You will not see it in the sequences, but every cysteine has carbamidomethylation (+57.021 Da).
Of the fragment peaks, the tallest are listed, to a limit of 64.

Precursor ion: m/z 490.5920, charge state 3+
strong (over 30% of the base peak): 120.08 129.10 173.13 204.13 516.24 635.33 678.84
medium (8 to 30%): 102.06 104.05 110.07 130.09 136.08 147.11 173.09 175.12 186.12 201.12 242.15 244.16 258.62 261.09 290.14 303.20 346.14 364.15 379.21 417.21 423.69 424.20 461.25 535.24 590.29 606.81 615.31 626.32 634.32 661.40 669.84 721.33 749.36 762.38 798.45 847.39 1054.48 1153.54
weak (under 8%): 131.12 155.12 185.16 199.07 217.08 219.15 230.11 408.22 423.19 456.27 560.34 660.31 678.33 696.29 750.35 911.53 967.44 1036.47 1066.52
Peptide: LSGGDQ[Deamidated]LHTGTVVGK - strong, 95%
Modified residues: deamidation on Q6 | Error: +1.4 ppm | Matched intensity: 45% | Cleavages seen: 11 of 14 | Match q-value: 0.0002 | Observed mass: 1468.754 Da | Order not fixed by the main ion series: G4-Q6, T11-V12
Interpreted peaks: y_1 at 147.11; y_2 at 204.13; y_3 at 303.20; y_6 at 560.34; y_7 at 661.40; y_8 at 798.45; y_9 at 911.53; y_9++ at 456.27; y_12++ at 606.81; y_13++ at 635.33; y_14++ at 678.84; b_2 at 201.12; b_10 at 967.44; y_1-H2O at 129.10; y_1-NH3 at 130.09; y_2-H2O at 186.12; y_13-H2O++ at 626.32; y_14-H2O++ at 669.84; a_2 at 173.13; Imm-H at 110.07

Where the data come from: Conditions of this sample: organism: Synechococcus; treatment: uninfected. Peptides were produced with trypsin as the protease. Spectra were acquired by HCD fragmentation; the instrument was Q Exactive.